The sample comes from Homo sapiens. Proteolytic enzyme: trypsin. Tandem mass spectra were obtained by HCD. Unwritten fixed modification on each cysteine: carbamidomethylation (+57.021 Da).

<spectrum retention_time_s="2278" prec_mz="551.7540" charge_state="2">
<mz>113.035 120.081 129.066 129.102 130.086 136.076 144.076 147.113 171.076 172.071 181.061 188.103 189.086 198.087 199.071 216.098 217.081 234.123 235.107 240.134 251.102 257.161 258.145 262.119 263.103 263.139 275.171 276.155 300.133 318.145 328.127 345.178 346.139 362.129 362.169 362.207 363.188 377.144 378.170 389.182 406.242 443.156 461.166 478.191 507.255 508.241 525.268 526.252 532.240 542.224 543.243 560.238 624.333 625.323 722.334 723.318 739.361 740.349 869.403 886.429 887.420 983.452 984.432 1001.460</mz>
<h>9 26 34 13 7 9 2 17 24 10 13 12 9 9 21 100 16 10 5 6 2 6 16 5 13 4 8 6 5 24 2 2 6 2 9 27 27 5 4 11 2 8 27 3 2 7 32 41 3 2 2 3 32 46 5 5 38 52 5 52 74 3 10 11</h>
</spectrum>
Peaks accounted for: 147.113: y1 +K, 276.155: y2 +Q[+0.9840], 363.188: y3 +S, 526.252: y4 +Y, 625.323: y5 +V, 740.349: y6 +D, 887.420: y7 +F, 1001.460: y8 +N, 216.098: b2 +TN, 478.191: b4 +FD, 129.102: y1-18, 130.086: y1-17, 258.145: y2-18, 345.178: y3-18, 508.241: y4-18, 722.334: y6-18, 723.318: y6-17, 362.169: y6-17^2, 869.403: y7-18, 983.452: y8-18, 984.432: y8-17, 198.087: b2-18, 199.071: b2-17, 346.139: b3-17, 461.166: b4-17, 560.238: b5-17, 188.103: a2, 543.243: parent-17^2, 189.086: internal-SQ[+0.9840]-28, 217.081: internal-SQ[+0.9840], 234.123: internal-NF-28, 235.107: internal-FD-28, 251.102: internal-YS, 262.119: internal-NF, 263.103: internal-FD, 263.139: internal-VY, 377.144: internal-NFD, 120.081: Imm-F, 136.076: Imm-Y
Possible sequences: {"TNFDVYSQ[+0.9840]K": "95%"}
Mods: deamidation on Q8
Chemical formula: C49H71N11O18
Calculated monoisotopic mass: 1101.4979 Da
Bond coverage: 8 of 8